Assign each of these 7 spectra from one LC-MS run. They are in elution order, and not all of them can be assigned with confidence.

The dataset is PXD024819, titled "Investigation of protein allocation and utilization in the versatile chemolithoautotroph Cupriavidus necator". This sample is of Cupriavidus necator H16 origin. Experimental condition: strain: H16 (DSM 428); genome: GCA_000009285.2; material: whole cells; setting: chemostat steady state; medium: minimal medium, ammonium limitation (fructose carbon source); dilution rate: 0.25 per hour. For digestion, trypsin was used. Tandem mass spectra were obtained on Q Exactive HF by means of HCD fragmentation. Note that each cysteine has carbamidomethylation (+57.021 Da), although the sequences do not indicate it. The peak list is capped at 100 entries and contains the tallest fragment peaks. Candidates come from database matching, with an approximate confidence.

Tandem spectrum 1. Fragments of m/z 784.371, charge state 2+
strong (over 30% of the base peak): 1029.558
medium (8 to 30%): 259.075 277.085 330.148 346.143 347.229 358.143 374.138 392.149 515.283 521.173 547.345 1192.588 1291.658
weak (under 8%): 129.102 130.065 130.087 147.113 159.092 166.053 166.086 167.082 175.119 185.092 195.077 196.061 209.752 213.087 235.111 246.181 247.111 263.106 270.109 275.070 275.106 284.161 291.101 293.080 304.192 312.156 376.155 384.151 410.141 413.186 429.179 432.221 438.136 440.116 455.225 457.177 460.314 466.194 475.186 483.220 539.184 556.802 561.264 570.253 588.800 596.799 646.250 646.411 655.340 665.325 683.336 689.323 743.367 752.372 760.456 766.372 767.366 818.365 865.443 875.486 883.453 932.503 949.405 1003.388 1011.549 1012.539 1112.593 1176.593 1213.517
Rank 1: EM[Oxidation]VM[Dioxidation]PGDNVSITVK, good
Fragment assignments: 147.113 y1 | 246.181 y2 | 347.229 y3 | 460.314 y4 | 547.345 y5 | 646.411 y6 | 760.456 y7 | 875.486 y8 | 932.503 y9 | 1029.558 y10 | 515.283 y10^2+ | 1192.588 y11 | 596.799 y11^2+ | 1291.658 y12 | 277.085 b2 | 376.155 b3 | 539.184 b4 | 129.102 y1-18 | 130.087 y1-17 | 1011.549 y10-18 | 1012.539 y10-17 | 213.087 b2-64 | 259.075 b2-18 | 312.156 b3-64 | 358.143 b3-18 | 475.186 b4-64 | 521.173 b4-18 | 1003.388 b9-18 | 752.372 parent-64^2+ | 235.111 internal-VM[Dioxidation]-28 | 247.111 internal-M[Oxidation]V | 263.106 internal-VM[Dioxidation] | 270.109 internal-PGD | 384.151 internal-PGDN | 410.141 internal-M[Oxidation]VM[Dioxidation] | 483.220 internal-PGDNV | 570.253 internal-PGDNVS

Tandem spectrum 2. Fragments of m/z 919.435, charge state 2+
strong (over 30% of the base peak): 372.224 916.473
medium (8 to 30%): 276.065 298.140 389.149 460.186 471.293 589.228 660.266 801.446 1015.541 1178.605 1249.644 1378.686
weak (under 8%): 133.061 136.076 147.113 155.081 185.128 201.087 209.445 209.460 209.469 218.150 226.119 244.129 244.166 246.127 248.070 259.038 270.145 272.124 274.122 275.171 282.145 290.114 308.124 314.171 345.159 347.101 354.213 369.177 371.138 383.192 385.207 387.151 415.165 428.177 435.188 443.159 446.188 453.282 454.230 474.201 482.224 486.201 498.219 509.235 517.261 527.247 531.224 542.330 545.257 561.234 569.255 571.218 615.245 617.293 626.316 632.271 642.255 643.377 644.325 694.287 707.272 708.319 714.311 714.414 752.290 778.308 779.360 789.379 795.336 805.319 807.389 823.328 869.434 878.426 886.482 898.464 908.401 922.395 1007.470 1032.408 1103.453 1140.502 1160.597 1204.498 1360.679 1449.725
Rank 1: DCLAEAYVN[Deamidated]SATAVPGAK, firm
Fragment assignments: 147.113 y1 | 218.150 y2 | 275.171 y3 | 372.224 y4 | 471.293 y5 | 542.330 y6 | 643.377 y7 | 714.414 y8 | 801.446 y9 | 916.473 y10 | 1015.541 y11 | 1178.605 y12 | 1249.644 y13 | 1378.686 y14 | 1449.725 y15 | 276.065 b2 | 389.149 b3 | 460.186 b4 | 589.228 b5 | 660.266 b6 | 823.328 b7 | 922.395 b8 | 354.213 y4-18 | 898.464 y10-18 | 1160.597 y12-18 | 1360.679 y14-18 | 371.138 b3-18 | 571.218 b5-18 | 642.255 b6-18 | 805.319 b7-18 | 248.070 a2 | 561.234 a5 | 632.271 a6 | 795.336 a7 | 155.081 internal-PG | 185.128 internal-LA | 201.087 internal-AE | 226.119 internal-PGA | 244.129 internal-ATA | 246.127 internal-CL-28 | 272.124 internal-AEA | 274.122 internal-CL | 314.171 internal-LAE | 345.159 internal-CLA | 385.207 internal-LAEA | 435.188 internal-AEAY | 474.201 internal-CLAE | 136.076 imm. Y

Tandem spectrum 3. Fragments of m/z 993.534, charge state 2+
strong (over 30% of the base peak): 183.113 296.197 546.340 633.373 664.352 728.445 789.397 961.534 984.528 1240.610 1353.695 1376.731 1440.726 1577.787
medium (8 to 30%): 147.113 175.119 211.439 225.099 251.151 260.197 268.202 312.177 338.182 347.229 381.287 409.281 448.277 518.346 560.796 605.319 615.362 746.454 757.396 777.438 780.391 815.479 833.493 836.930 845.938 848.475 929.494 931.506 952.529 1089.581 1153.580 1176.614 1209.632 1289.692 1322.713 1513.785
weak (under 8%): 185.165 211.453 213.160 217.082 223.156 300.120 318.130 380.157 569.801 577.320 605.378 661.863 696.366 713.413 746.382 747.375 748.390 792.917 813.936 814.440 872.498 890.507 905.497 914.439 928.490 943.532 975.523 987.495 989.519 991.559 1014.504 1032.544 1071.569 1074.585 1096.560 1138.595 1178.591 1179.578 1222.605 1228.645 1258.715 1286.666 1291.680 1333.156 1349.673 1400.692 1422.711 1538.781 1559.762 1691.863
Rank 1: [Delta:H(2)C(2)]-VGILHSLSGTM[Oxidation]AISETSLK, good
Fragment assignments: 147.113 y1 | 260.197 y2 | 347.229 y3 | 448.277 y4 | 577.320 y5 | 664.352 y6 | 777.438 y7 | 848.475 y8 | 1096.560 y10 | 1153.580 y11 | 1240.610 y12 | 1353.695 y13 | 1440.726 y14 | 1577.787 y15 | 789.397 y15^2+ | 845.938 y16^2+ | 183.113 b2 | 296.197 b3 | 409.281 b4 | 546.340 b5 | 633.373 b6 | 746.454 b7 | 833.493 b8 | 890.507 b9 | 991.559 b10 | 1138.595 b11 | 569.801 b11^2+ | 1209.632 b12 | 605.319 b12^2+ | 1322.713 b13 | 661.863 b13^2+ | 1538.781 b15 | 931.506 y9-64 | 1089.581 y11-64 | 1176.614 y12-64 | 1222.605 y12-18 | 1289.692 y13-64 | 1376.731 y14-64 | 1422.711 y14-18 | 1513.785 y15-64 | 1559.762 y15-18 | 757.396 y15-64^2+ | 780.391 y15-18^2+ | 813.936 y16-64^2+ | 836.930 y16-18^2+ | 615.362 b6-18 | 728.445 b7-18 | 815.479 b8-18 | 872.498 b9-18 | 560.796 b11-18^2+ | 1258.715 b13-64 | 696.366 b14-18^2+ | 268.202 a3 | 381.287 a4 | 518.346 a5 | 605.378 a6 | 961.534 parent-64^2+ | 984.528 parent-18^2+ | 217.082 internal-SE | 223.156 internal-LH-28 | 225.099 internal-HS | 251.151 internal-LH | 300.120 internal-SET-18 | 318.130 internal-SET | 338.182 internal-LHS | 814.440 y16-64^2+ isotope

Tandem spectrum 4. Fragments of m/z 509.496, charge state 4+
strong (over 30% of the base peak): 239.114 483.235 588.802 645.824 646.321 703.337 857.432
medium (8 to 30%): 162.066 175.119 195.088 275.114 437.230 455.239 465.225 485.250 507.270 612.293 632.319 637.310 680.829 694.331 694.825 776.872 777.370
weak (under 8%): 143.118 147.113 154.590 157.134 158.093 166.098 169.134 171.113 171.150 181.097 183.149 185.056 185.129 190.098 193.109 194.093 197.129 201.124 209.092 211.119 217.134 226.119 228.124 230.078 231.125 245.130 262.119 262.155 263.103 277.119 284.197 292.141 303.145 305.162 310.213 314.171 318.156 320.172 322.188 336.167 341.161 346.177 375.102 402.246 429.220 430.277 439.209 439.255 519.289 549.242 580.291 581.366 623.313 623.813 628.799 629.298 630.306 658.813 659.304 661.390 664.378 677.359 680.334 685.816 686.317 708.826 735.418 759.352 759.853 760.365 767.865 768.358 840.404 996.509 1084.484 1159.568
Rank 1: HTPFFNN[Deamidated]YRPQFYFR, tentative / HTPFFN[Deamidated]NYRPQFYFR, tentative
Positional isomers that this scan does not fully resolve.
Fragment assignments, taking the likeliest candidate: 175.119 y1 | 322.188 y2 | 485.250 y3 | 632.319 y4 | 857.432 y6 | 429.220 y6^2+ | 507.270 y7^2+ | 588.802 y8^2+ | 646.321 y9^2+ | 703.337 y10^2+ | 776.872 y11^2+ | 239.114 b2 | 336.167 b3 | 483.235 b4 | 630.306 b5 | 158.093 y1-17 | 305.162 y2-17 | 840.404 y6-17 | 996.509 y7-17 | 1159.568 y8-17 | 580.291 y8-17^2+ | 694.825 y10-17^2+ | 768.358 y11-17^2+ | 318.156 b3-18 | 465.225 b4-18 | 612.293 b5-18 | 629.298 b10-18^2+ | 211.119 a2 | 455.239 a4 | 217.134 internal-PF-28 | 226.119 internal-PQ | 230.078 internal-NN[Deamidated] | 245.130 internal-PF | 262.119 internal-FN | 320.172 internal-YR | 346.177 internal-TPF | 549.242 internal-NN[Deamidated]YR | 777.370 y11^2+ isotope

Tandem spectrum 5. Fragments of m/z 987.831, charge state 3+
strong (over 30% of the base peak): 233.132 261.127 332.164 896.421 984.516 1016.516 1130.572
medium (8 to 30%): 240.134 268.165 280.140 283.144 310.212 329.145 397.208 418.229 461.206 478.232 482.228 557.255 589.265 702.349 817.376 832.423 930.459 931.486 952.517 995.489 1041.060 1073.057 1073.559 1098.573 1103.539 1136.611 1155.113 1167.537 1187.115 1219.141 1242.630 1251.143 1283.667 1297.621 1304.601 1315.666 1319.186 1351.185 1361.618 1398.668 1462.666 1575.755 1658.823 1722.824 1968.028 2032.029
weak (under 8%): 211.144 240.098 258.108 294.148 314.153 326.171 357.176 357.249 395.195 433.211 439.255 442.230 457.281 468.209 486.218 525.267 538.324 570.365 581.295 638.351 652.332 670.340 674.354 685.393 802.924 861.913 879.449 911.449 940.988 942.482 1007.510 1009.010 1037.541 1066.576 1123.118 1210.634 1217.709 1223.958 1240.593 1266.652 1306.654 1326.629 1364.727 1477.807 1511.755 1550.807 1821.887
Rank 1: M[Oxidation]LAEQIDIPIVFITGHGDVPM[Dioxidation]AVSTMK, tentative / M[Oxidation]LAEQIDIPIVFITGHGDVPMAVSTM[Dioxidation]K, speculative
Positional isomers that this scan does not fully resolve.
Fragment assignments, taking the likeliest candidate: 896.421 y8 | 995.489 y9 | 1167.537 y11 | 1304.601 y12 | 1361.618 y13 | 1462.666 y14 | 1575.755 y15 | 1722.824 y16 | 861.913 y16^2+ | 1821.887 y17 | 911.449 y17^2+ | 2032.029 y19 | 1016.516 y19^2+ | 1073.057 y20^2+ | 1130.572 y21^2+ | 1187.115 y22^2+ | 1251.143 y23^2+ | 1315.666 y24^2+ | 1351.185 y25^2+ | 261.127 b2 | 332.164 b3 | 461.206 b4 | 589.265 b5 | 702.349 b6 | 817.376 b7 | 930.459 b8 | 1007.510 y19-18^2+ | 1242.630 y23-17^2+ | 1306.654 y24-18^2+ | 268.165 b3-64 | 314.153 b3-18 | 397.208 b4-64 | 525.267 b5-64 | 638.351 b6-64 | 233.132 a2 | 433.211 a4 | 674.354 a6 | 211.144 internal-IP | 240.098 internal-EQ-18 | 258.108 internal-EQ | 310.212 internal-PIV | 326.171 internal-DIP | 329.145 internal-AEQ | 357.176 internal-QID | 439.255 internal-IDIP | 442.230 internal-LAEQ | 457.281 internal-PIVF | 486.218 internal-EQID | 570.365 internal-PIVFI | 1073.559 y20^2+ isotope

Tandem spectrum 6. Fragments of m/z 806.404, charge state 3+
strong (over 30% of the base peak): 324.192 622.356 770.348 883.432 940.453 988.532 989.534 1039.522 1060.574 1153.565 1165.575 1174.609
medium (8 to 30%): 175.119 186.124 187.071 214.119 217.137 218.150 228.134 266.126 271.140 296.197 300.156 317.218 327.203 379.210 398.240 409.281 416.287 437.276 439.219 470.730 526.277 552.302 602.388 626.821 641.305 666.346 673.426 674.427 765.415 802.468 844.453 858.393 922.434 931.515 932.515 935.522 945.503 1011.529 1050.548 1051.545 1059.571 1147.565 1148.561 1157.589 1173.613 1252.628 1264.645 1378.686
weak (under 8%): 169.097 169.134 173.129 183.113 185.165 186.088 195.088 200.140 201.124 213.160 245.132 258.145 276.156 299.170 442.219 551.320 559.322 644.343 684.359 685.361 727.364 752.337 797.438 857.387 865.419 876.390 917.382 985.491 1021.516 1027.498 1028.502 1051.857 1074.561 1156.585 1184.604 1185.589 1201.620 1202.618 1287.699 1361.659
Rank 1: HGALFDELGVNVN[Deamidated]N[Deamidated]GLVNLYEK, firm
Fragment assignments: 276.156 y2 | 439.219 y3 | 552.302 y4 | 666.346 y5 | 765.415 y6 | 935.522 y8 | 1050.548 y9 | 1165.575 y10 | 1264.645 y11 | 1378.686 y12 | 195.088 b2 | 266.126 b3 | 379.210 b4 | 526.277 b5 | 641.305 b6 | 770.348 b7 | 883.432 b8 | 442.219 b8^2+ | 940.453 b9 | 470.730 b9^2+ | 1039.522 b10 | 1153.565 b11 | 1252.628 b12 | 626.821 b12^2+ | 258.145 y2-18 | 1147.565 y10-18 | 1361.659 y12-17 | 752.337 b7-18 | 865.419 b8-18 | 922.434 b9-18 | 1021.516 b10-18 | 1011.529 a10 | 185.165 internal-LV-28 | 186.124 internal-VN-28 | 200.140 internal-NL-28 | 213.160 internal-LV | 214.119 internal-VN | 228.134 internal-NL | 271.140 internal-GVN | 300.156 internal-ELG | 327.203 internal-LVN | 1051.545 y9 isotope | 1148.561 y10-18 isotope

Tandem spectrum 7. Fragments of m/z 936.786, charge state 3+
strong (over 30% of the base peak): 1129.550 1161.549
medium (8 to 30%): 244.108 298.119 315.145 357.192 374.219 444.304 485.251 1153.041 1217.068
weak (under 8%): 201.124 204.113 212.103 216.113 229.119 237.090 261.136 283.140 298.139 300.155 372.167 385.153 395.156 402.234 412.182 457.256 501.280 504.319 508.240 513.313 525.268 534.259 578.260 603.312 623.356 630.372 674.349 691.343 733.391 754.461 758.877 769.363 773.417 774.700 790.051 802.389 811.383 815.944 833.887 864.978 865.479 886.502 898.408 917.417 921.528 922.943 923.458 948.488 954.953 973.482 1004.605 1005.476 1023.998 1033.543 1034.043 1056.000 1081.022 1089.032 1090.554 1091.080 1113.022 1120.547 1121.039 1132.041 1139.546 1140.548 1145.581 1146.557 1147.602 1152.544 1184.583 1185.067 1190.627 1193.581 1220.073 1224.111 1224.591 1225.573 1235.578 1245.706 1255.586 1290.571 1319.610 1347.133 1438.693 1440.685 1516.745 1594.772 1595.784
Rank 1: LGWQPNTTLEELCQMM[Oxidation]VEADLRR at M+2, tentative / LGWQPNTTLEELCQM[Oxidation]MVEADLRR at M+2, tentative
Positional isomers that this scan does not fully resolve.
Fragment assignments, taking the likeliest candidate: 444.304 y3 | 630.372 y5 | 769.363 y12^2+ | 833.887 y13^2+ | 898.408 y14^2+ | 954.953 y15^2+ | 1005.476 y16^2+ | 1056.000 y17^2+ | 1113.022 y18^2+ | 1161.549 y19^2+ | 1225.573 y20^2+ | 1347.133 y22^2+ | 357.192 b3 | 485.251 b4 | 973.482 y16-64^2+ | 1023.998 y17-64^2+ | 1081.022 y18-64^2+ | 1129.550 y19-64^2+ | 1152.544 y19-18^2+ | 1153.041 y19-17^2+ | 1193.581 y20-64^2+ | 1217.068 y20-17^2+ | 457.256 a4 | 300.155 internal-VEA | 372.167 internal-GWQ